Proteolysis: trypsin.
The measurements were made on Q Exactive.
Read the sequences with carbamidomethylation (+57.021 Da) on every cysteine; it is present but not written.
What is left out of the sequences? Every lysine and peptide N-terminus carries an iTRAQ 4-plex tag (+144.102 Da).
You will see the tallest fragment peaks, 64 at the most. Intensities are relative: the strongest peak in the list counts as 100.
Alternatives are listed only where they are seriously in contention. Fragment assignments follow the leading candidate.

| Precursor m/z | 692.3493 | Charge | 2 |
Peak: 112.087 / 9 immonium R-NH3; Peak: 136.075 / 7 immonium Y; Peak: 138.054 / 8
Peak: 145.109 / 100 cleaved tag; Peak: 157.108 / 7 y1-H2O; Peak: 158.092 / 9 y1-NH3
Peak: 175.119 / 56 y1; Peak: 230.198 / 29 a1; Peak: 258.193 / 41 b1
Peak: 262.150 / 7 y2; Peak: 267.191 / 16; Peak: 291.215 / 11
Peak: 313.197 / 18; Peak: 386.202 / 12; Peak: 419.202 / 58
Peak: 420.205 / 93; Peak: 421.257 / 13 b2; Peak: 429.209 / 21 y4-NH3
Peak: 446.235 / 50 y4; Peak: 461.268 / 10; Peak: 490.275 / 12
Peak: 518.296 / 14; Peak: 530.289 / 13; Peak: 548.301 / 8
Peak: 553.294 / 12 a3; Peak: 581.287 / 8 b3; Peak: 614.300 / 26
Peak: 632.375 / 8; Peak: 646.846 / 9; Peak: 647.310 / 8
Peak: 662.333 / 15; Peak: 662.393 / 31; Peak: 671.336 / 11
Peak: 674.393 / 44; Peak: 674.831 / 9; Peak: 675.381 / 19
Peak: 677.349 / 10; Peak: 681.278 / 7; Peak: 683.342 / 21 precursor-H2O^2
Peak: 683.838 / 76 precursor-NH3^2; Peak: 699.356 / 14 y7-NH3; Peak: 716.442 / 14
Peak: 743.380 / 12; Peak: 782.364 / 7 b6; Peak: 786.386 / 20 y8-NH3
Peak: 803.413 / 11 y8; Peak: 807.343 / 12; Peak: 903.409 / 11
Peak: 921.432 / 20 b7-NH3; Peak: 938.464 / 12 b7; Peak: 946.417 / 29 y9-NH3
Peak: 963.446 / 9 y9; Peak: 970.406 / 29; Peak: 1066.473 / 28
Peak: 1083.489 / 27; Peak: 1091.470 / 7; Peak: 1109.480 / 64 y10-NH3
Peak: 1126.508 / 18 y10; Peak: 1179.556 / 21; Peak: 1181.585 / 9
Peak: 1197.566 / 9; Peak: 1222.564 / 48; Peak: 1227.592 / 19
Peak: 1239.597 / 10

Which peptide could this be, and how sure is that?
IYCSGGRPSSR
Assignment confidence: 0.99

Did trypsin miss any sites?
None were missed.

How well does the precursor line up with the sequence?
Calc. m/z 692.3496, error -0.4 ppm.

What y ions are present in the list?
y1, y2, y4, y8, y9 and y10.